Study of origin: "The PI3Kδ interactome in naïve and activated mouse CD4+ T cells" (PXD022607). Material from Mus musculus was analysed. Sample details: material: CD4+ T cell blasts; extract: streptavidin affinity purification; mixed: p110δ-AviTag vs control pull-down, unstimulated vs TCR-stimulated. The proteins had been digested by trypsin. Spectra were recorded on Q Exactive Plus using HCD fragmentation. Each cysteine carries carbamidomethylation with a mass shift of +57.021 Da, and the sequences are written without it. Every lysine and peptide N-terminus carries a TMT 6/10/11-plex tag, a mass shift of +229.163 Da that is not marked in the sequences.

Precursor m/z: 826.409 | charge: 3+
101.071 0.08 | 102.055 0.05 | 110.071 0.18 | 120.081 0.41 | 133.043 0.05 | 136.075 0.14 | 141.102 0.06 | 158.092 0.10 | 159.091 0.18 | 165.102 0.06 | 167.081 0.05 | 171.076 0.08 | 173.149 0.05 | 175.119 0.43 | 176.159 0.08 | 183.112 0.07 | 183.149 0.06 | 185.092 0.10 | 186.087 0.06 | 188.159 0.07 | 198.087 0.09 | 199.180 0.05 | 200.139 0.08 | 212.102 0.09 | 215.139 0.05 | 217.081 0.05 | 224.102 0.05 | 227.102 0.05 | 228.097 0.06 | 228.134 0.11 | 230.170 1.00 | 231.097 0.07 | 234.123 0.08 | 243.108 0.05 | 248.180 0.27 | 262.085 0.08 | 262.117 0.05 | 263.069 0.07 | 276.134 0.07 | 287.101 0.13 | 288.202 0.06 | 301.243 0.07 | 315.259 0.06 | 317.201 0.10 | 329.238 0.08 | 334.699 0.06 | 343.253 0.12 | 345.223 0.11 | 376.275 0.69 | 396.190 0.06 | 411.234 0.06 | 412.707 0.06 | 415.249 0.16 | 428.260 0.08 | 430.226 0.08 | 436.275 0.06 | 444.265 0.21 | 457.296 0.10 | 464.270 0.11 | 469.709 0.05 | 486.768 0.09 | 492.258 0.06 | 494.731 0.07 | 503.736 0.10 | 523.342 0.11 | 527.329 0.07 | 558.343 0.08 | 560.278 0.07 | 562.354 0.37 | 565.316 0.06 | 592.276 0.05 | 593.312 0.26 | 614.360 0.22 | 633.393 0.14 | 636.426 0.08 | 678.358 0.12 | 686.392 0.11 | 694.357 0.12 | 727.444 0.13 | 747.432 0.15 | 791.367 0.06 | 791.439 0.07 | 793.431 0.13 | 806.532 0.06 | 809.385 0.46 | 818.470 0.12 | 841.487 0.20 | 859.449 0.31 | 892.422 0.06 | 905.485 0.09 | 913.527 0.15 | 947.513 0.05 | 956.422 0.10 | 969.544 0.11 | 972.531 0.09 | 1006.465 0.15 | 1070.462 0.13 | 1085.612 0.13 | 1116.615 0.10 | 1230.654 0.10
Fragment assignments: 101.071 -> Imm-Q, 102.055 -> Imm-E, 120.081 -> Imm-F, 158.092 -> y1-NH3, 175.119 -> y1, 230.170 -> whole tag, 288.202 -> y2, 317.201 -> b1, 345.223 -> y3, 428.260 -> y4-CH4SO, 436.275 -> a2, 464.270 -> b2, 492.258 -> y4, 527.329 -> y5-CH4SO, 565.316 -> a3, 593.312 -> b3, 614.360 -> y6-CH4SO, 678.358 -> y6, 694.357 -> b4, 727.444 -> y7-CH4SO, 791.367 -> b5-H2O, 791.439 -> y7, 809.385 -> b5, 841.487 -> y8-CH4SO, 892.422 -> y15^2, 905.485 -> y8, 956.422 -> b6, 969.544 -> y9-CH4SO, 1006.465 -> b7-CH4SO, 1070.462 -> b7, 1116.615 -> y10-CH4SO, 1230.654 -> y11-CH4SO
Peptide call: SFETDM[Oxidation]NLNFQNLSVM[Oxidation]GLR
Assignment confidence: fairly confident, 90%
Modified residues: oxidation on M6 and oxidation on M16 | Theoretical neutral mass: 2476.1929 Da | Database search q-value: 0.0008 | Residues the ladder does not order: L8-Q11, S14-V15